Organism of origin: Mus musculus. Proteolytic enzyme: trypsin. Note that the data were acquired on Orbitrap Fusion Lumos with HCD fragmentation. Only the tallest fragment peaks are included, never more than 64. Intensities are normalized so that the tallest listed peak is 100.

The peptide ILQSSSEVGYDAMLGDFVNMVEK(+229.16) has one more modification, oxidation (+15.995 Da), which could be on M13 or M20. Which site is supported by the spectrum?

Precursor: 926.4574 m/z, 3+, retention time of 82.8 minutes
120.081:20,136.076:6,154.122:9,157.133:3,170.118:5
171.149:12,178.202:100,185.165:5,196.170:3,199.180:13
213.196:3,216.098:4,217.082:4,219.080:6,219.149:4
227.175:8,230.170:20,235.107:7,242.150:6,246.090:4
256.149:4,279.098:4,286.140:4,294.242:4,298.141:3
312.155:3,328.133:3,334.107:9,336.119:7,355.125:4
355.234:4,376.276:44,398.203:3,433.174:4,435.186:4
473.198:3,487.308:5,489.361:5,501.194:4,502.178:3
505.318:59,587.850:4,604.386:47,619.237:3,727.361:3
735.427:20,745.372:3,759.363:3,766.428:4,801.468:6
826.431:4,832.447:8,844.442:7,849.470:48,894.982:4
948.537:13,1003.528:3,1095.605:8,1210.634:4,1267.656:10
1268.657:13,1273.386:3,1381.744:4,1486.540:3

The modified residue is M13: ILQSSSEVGYDAM(+15.99)LGDFVNMVEK(+229.16). The ions y4 at 735.427, y5 at 849.470 and y6 at 948.537 fit M13 and not M20.

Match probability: 99%
Assigned peaks: 505.32: y2, 849.47: y5, 604.39: y3, 376.28: y1, 735.43: y4, 230.17: tag ion, 120.08: imm. F, 199.18: a2, 948.54: y6, 1268.66: y9 iso1, 1267.66: y9, 334.11: int(DAM(+15.99)), 832.45: y5-NH3, 1095.61: y7, 227.18: b2, 336.12: int(GYD), 844.44: b8, 219.08: int(AM(+15.99)), 136.08: imm. Y, 242.15: int(LQ), 487.31: y2-H2O, 355.23: b3, 826.43: b8-H2O, 1210.63: y8, 216.10: int(QS), 433.17: int(M(+15.99)LGD), 217.08: int(SE), 286.14: int(EVG), 435.19: int(VGYD), 279.10: int(YD), 246.09: int(NM), 727.36: b7-H2O, 745.37: b7